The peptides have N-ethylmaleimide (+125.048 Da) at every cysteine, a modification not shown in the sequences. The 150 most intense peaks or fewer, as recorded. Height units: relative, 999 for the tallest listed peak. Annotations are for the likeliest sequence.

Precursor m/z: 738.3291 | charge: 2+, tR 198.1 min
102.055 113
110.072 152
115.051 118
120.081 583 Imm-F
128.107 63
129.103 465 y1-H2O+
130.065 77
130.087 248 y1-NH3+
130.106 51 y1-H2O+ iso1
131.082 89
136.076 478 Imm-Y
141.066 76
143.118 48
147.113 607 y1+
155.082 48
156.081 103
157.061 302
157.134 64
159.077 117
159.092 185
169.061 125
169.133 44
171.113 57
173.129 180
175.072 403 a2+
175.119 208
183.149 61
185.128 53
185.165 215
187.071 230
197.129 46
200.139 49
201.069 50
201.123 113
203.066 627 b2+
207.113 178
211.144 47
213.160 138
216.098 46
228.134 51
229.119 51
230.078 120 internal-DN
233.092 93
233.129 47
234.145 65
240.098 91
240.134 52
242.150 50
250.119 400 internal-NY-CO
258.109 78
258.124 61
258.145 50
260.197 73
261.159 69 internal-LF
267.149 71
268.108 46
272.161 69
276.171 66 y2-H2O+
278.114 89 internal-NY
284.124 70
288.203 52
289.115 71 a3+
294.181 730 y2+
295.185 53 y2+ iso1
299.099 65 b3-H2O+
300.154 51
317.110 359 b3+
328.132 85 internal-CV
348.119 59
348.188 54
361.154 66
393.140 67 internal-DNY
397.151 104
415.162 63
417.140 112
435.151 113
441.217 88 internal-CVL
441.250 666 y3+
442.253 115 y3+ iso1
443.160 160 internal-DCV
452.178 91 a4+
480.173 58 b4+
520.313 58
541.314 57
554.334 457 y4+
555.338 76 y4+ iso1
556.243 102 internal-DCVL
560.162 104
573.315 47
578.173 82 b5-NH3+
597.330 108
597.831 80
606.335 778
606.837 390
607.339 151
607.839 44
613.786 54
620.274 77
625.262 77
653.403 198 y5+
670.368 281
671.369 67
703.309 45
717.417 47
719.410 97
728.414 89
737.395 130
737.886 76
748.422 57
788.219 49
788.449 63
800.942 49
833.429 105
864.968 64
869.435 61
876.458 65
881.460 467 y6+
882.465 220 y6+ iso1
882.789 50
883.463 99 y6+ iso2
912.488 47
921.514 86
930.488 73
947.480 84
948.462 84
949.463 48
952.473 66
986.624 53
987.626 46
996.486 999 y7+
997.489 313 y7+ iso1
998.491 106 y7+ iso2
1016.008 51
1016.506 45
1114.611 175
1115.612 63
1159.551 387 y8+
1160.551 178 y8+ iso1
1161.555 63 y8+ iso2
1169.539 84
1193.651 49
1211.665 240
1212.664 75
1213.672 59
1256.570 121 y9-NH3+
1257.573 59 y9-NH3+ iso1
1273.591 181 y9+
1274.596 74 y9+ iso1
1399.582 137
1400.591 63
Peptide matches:
- SDNYDCVLFFK [almost certain]
Modified residues: only the fixed ones; Molecular formula: C68H94N14O21S; Error: -0.1 ppm; Cleavages seen: 9 of 10; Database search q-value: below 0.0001; Taxon: Drosophila melanogaster; Precursor neutral mass: 1474.644 Da
Likely also present: LVWAAMQSLPPTQATEQVLK [z=3] - b2+ 213.160 | y2+ 260.197 | b5+ 541.314 | y6+ 717.417 | y7+ 788.449 | y10+ 1114.611 | y11+ 1211.665

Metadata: Sample: Drosophila melanogaster. Recorded for this sample: strain: S2R+; material: cells; genotype: control knockdown (lacZ dsRNA). Proteins were digested with trypsin. MS instrument: Q Exactive Plus | fragmentation: HCD.